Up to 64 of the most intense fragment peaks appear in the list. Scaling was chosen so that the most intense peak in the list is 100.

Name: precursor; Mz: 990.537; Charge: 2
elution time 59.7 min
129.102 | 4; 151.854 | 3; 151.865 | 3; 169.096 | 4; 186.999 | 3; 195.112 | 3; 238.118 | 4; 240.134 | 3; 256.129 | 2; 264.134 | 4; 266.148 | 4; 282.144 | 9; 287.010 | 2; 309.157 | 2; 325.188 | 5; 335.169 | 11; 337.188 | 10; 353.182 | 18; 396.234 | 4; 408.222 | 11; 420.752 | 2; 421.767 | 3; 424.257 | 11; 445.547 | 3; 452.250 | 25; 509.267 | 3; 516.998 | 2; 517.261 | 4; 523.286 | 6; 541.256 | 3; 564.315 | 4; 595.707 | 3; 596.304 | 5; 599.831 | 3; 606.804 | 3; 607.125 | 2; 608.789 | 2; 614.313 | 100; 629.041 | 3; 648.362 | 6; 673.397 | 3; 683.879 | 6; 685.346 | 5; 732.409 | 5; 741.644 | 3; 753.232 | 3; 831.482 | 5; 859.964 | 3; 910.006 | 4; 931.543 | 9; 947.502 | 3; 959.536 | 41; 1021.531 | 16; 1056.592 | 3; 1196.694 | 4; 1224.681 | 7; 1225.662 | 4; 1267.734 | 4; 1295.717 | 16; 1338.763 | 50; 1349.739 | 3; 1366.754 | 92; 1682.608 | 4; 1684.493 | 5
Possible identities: {"AAPRPAPVAQPPAAAPPSAVGS": "99%"}
Elemental formula: C88H142N26O26 | Calculated mass: 1979.0589 Da | Explained intensity: 81% | Bonds covered: 10 of 21 | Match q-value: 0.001 | Measured neutral mass: 1979.059 Da
Assigned peaks: 169.10 is int(AP) | 195.11 is int(PP) | 238.12 is int(PSA-H2O) | 240.13 is b3 | 256.13 is int(PSA) | 264.13 is int(PPS-H2O) | 266.15 is int(PAP) | 282.14 is int(PPS) | 337.19 is int(PPAA) | 353.18 is int(APPS) | 396.23 is b4 | 408.22 is int(PPAAA) | 452.25 is int(PPSAV) | 509.27 is int(PPSAVG) | 517.26 is y6 | 564.32 is int(PAPVAQ) | 596.30 is y7-H2O | 614.31 is y7 | 648.36 is b14++ | 683.88 is b15++ | 685.35 is y8 | 732.41 is b16++ | 831.48 is b9 | 859.96 is b19++ | 931.54 is a10 | 959.54 is b10 | 1021.53 is y12 | 1056.59 is b11 | 1196.69 is a13 | 1224.68 is b13 | 1295.72 is b14 | 1338.76 is a15 | 1349.74 is b15-NH3 | 1366.75 is b15

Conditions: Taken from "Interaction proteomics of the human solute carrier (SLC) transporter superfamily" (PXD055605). The biological material was derived from Homo sapiens. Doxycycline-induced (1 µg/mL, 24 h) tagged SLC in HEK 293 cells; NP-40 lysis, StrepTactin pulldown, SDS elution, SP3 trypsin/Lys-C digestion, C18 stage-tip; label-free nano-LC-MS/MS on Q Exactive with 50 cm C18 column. The sample: strain: HEK 293 Jump In T-REx; material: cells; genotype: overexpression of strep-HA-tagged SLC15A3; treatment: doxycycline induction; dose: 1 µg/mL doxycycline; time: 24 h induction; medium: high-glucose DMEM with 10% FBS; extract: StrepTactin affinity purification. Digestion enzyme: trypsin. The fragmentation method was HCD, and the measurements were made on Q Exactive.